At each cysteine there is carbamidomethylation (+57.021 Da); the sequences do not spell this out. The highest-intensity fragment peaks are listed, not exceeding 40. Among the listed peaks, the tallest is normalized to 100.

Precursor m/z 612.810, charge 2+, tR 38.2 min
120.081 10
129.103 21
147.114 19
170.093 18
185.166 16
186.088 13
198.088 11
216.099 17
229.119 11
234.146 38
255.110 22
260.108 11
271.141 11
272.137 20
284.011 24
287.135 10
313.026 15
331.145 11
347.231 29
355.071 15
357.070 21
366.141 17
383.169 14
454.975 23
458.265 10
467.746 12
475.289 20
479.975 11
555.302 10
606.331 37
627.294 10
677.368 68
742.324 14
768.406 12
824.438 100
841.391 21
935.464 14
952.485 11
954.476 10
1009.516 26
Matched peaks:
y1 147.114
y2 234.146
y3 347.231
y4 475.289
y5 606.331
y6 677.368
y7 824.438
y9 1009.516
b3 216.099
y1-H2O 129.103
y4-NH3 458.265
y8-NH3 935.464
y8-H2O^2+ 467.746
b3-H2O 198.088
b4-H2O 255.110
b5-H2O 383.169
internal-GQ 186.088
internal-MQ 260.108
internal-TGQ 287.135
internal-AMQ 331.145
Imm-F 120.081
Leading candidate: GGTGQFAMQLSK
How sure: 99%
Explained intensity: 64%
Source protein: Prostaglandin reductase 3 (PTGR3, Q8N4Q0)
Location: 183-194
Taxon: Homo sapiens

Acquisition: Sample source (organism): Homo sapiens. Which fragmentation method? HCD.